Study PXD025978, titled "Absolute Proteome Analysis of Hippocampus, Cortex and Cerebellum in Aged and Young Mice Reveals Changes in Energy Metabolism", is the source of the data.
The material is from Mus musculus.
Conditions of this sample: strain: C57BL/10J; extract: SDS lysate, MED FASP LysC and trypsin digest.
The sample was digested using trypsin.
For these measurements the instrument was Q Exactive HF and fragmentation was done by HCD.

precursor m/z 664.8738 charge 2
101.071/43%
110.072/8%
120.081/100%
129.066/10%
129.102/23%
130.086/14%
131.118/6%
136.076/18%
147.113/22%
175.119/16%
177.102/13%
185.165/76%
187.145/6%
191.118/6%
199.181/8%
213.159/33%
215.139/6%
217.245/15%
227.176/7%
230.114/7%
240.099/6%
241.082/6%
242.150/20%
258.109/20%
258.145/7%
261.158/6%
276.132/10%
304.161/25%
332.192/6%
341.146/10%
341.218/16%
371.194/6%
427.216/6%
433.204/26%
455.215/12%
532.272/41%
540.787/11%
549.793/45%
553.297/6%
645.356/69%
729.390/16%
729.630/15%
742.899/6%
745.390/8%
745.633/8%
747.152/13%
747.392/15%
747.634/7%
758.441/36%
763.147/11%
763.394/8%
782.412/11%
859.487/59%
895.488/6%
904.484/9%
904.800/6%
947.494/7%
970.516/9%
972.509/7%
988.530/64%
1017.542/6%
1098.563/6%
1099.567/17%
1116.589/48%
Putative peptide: VLQETILVEER [99%]
PTMs: none | Theoretical neutral mass: 1327.7347 Da | Explained intensity: 60% | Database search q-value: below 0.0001 | Taxon: Mus musculus | Observed mass: 1327.733 Da | Residues the ladder does not order: V1-L2
Fragment ions:
101.071/43% [imm. Q]
110.072/8% [none]
120.081/100% [none]
129.066/10% [none]
129.102/23% [none]
130.086/14% [none]
131.118/6% [none]
136.076/18% [none]
147.113/22% [none]
175.119/16% [y1]
177.102/13% [none]
185.165/76% [a2]
187.145/6% [int TI-CO]
191.118/6% [none]
199.181/8% [int IL-CO]
213.159/33% [b2]
215.139/6% [int TI]
217.245/15% [none]
227.176/7% [int IL]
230.114/7% [int QE-CO]
240.099/6% [int QE-H2O]
241.082/6% [none]
242.150/20% [int LQ]
258.109/20% [int QE]
258.145/7% [none]
261.158/6% [none]
276.132/10% [none]
304.161/25% [y2]
332.192/6% [none]
341.146/10% [none]
341.218/16% [b3]
371.194/6% [int LQE]
427.216/6% [none]
433.204/26% [y3]
455.215/12% [none]
532.272/41% [y4]
540.787/11% [none]
549.793/45% [y9-H2O++]
553.297/6% [b5-H2O]
645.356/69% [y5]
729.390/16% [none]
729.630/15% [none]
742.899/6% [none]
745.390/8% [none]
745.633/8% [none]
747.152/13% [none]
747.392/15% [none]
747.634/7% [none]
758.441/36% [y6]
763.147/11% [none]
763.394/8% [none]
782.412/11% [none]
859.487/59% [y7]
895.488/6% [none]
904.484/9% [none]
904.800/6% [none]
947.494/7% [none]
970.516/9% [y8-H2O]
972.509/7% [none]
988.530/64% [y8]
1017.542/6% [none]
1098.563/6% [none]
1099.567/17% [y9-NH3]
1116.589/48% [y9]